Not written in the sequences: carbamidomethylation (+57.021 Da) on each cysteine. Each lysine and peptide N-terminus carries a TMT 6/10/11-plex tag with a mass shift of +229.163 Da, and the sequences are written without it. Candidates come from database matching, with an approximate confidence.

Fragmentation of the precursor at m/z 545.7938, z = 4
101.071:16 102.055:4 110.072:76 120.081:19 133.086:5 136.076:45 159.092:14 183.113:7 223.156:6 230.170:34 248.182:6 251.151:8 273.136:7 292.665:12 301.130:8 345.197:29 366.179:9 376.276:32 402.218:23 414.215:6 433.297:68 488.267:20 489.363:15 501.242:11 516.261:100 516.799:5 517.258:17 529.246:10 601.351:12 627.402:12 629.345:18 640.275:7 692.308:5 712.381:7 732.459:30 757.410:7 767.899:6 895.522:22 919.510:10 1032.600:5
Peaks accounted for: y1 +K (376.276); y2 +G (433.297); y4 +WL (732.459); y5 +Y (895.522); y6²⁺ +H (516.799); y9²⁺ +YDL (712.381); b1 +N(deam) (345.197); b2 +G (402.218); b3 +N (516.261); b4 +L (629.345); b5 +Q (757.410); y10-NH3²⁺ (767.899); a3 (488.267); a4 (601.351); int. LH-CO (223.156); int. LH (251.151); int. HY-CO (273.136); int. HY (301.130); int. DLH (366.179); int. LHY (414.215); immonium Q (101.071); immonium H (110.072); immonium Y (136.076); immonium W (159.092); intact tag (230.170)
Best hit: N(deam)GNLQYDLHYWLGK
How sure: 99%
PTMs: deamidation on N1
Calculated monoisotopic mass: 2179.1468 Da
Mass error: -0.3 ppm
Share of listed intensity explained: 81%
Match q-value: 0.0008
Taxon: Canis lupus
Precursor neutral mass: 2179.146 Da
Stretches of unproven order: Y6-L8, W11-L12

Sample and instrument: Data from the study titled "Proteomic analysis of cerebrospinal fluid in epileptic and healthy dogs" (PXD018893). The sample was sourced from Canis lupus familiaris. Sample details: material: cerebrospinal fluid. The proteins underwent trypsin digestion. These spectra were measured on Q Exactive Plus.